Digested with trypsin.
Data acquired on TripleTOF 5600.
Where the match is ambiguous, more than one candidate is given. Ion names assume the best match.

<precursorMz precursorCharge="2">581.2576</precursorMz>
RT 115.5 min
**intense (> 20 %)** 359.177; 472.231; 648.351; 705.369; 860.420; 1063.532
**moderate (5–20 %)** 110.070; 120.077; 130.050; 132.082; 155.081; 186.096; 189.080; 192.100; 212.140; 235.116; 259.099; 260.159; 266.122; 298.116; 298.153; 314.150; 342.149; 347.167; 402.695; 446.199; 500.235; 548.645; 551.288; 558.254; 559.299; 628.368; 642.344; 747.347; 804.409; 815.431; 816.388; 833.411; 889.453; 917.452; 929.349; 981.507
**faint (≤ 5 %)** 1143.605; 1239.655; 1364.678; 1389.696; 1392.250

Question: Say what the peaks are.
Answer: {"y(2) +IQ": 260.16, "y(5) +PHG": 551.29, "y(6) +P": 648.35, "y(7) +G": 705.37, "y(8) +Q": 833.41, "y(1)-17": 130.05, "y(8)-17": 816.39, "b(3)-98": 359.18, "b(7)-98": 747.35, "b(8)-98^2+": 402.70, "b(9)-98": 917.45, "H immonium": 110.07, "F immonium": 120.08}

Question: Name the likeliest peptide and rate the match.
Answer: T(ph)FQGPPHGIQ
Match confidence: very high